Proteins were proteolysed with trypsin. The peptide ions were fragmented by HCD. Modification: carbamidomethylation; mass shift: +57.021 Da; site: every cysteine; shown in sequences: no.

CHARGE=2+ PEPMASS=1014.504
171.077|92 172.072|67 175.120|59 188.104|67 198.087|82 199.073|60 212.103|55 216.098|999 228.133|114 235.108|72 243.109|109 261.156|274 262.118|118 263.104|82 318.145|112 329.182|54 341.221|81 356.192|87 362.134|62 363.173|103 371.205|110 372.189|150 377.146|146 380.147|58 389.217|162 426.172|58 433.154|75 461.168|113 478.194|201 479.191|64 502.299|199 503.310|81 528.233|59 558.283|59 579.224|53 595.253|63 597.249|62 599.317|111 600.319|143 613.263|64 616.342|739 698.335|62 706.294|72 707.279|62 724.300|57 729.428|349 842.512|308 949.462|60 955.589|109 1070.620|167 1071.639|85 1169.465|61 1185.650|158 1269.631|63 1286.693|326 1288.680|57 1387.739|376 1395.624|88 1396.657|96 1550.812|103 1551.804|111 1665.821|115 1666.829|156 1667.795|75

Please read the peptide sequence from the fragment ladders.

Precursor (2+) at m/z 1014.504: neutral mass 2026.993 Da.

Stepping through the y ions from the C-terminus, beginning from water plus a proton (19.018):
y2 261.156: +242.138 = a gap, perhaps E + L/I, or K + N
y3 389.217: +128.061 = Q
y4 502.299: +113.082 = L/I
y5 616.342: +114.043 = N
y6 729.428: +113.086 = L/I
y7 842.512: +113.084 = L/I
y8 955.589: +113.077 = L/I
y9 1070.620: +115.031 = D
y10 1185.650: +115.030 = D
y11 1286.693: +101.043 = T
y12 1387.739: +101.046 = T
y13 1550.812: +163.073 = Y
y14 1665.821: +115.009 = D
End of the y ladder to MH+: 362.18 = residues not identified by this step

Reading the b ions from the N-terminus, with a proton (1.007) as the start:
b2 216.098: +215.091 = a gap, perhaps N + T, or Q + S
b4 478.194: +262.096 = a gap, perhaps D + F, or M + M

b 216.098 plus y 1665.821 differs from the neutral mass plus two protons by 147.09 = F

So far the sequence reads {215.091}FDYTTDDLLLNLQ{242.138}, with masses in place of the unread parts. L = Leu or Ile.

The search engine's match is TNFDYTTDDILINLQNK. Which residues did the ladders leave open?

The gap of 215.091 is TN, calculated 215.091.
The gap of 242.138 is NK, calculated 242.138.
Calculated mass 2026.985 Da; observed 2026.993 Da.

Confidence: high, 99%
Marked peaks: 188.104: a2, 198.087: b2-H2O, 199.073: b2-NH3, 216.098: b2, 228.133: int(IN), 235.108: int(FD-CO), 243.109: int(QN), 261.156: y2, 262.118: int(NF), 263.104: int(FD), 341.221: int(LIN), 356.192: int(NLQ), 362.134: int(DYT-H2O), 371.205: y3-H2O, 372.189: y3-NH3, 377.146: int(NFD), 380.147: int(DYT), 389.217: y3, 433.154: int(TTDD), 461.168: b4-NH3, 478.194: b4, 502.299: y4, 599.317: y5-NH3, 616.342: y5, 724.300: b6-H2O, 729.428: y6, 842.512: y7, 955.589: y8, 1070.620: y9, 1169.465: b10-NH3, 1185.650: y10, 1286.693: y11, 1387.739: y12, 1395.624: b12-NH3, 1550.812: y13, 1551.804: y13 M+1, 1665.821: y14, 1666.829: y14 M+1